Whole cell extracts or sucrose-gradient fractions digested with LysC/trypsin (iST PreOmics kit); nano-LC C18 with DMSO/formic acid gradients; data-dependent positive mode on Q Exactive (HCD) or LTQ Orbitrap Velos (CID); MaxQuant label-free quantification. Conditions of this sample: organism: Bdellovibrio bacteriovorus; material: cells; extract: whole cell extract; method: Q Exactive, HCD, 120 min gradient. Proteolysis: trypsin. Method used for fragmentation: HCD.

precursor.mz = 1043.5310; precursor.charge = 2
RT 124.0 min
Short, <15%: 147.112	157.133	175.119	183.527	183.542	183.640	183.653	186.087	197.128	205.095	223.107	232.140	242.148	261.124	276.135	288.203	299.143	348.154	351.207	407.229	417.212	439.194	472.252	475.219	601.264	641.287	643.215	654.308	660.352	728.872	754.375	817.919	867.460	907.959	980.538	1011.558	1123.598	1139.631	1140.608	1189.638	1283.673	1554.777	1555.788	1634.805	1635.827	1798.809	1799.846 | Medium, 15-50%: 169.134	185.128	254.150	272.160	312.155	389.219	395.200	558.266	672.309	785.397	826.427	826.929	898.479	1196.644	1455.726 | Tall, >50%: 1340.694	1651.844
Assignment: IASYPVDGSGQLLINYYGR 99%
Mods: none
Bond coverage: 17 of 18
Protein match: Adenylate/guanylate cyclase domain-containing protein (B9G79_06105, A0A1Z3N6U3)
Residues: 393-411
Measured neutral mass: 2085.047 Da
Order not shown by the fragments: I1-A2
Matched peaks:
- 175.119: y1
- 232.140: y2
- 395.200: y3
- 558.266: y4
- 672.309: y5
- 785.397: y6
- 898.479: y7
- 1011.558: y8
- 1139.631: y9
- 1196.644: y10
- 1283.673: y11
- 1340.694: y12
- 1455.726: y13
- 1554.777: y14
- 1651.844: y15
- 826.427: y15^2+
- 907.959: y16^2+
- 185.128: b2
- 272.160: b3
- 1634.805: y15-17
- 817.919: y15-17^2+
- 254.150: b3-18
- 417.212: b4-18
- 157.133: a2
- 169.134: int. PV-28
- 186.087: int. GQ
- 197.128: int. PV
- 242.148: int. QL
- 261.124: int. YP
- 312.155: int. PVD
- 348.154: int. SYP
- 475.219: int. YPVD
- 826.929: y15^2+ isotope
- 1555.788: y14 isotope